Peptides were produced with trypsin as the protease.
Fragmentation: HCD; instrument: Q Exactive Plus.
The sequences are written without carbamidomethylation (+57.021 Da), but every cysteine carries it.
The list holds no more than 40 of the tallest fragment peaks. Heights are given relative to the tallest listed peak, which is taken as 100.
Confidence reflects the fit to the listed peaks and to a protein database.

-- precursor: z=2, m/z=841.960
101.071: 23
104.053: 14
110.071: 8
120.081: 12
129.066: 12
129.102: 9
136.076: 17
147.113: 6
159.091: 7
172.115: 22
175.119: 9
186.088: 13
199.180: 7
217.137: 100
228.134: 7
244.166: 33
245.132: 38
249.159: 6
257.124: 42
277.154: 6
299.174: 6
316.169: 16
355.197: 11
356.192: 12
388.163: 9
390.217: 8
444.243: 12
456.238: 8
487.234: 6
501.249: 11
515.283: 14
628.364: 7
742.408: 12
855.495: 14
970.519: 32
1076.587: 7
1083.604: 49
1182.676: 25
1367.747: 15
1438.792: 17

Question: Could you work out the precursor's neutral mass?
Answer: By the relation M = (m/z − 1.00728) × 2, M is 1681.905 Da.

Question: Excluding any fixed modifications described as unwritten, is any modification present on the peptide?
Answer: None.

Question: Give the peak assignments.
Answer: 101.071 Q immonium | 104.053 M immonium | 129.066 AG internal | 129.102 y1-H2O | 147.113 y1 | 186.088 GQ internal | 217.137 a2 | 228.134 QV internal | 244.166 y2 | 245.132 b2 | 257.124 AGQ internal | 299.174 NLA internal | 316.169 b3 | 355.197 y3-H2O | 356.192 AGQV internal | 444.243 y4 | 501.249 b5 | 515.283 y5 | 628.364 y6 | 742.408 y7 | 855.495 y8 | 970.519 y9 | 1083.604 y10 | 1182.676 y11 | 1367.747 y13 | 1438.792 y14

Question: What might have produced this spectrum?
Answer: MIAGQVLDINLAAEPK (99%)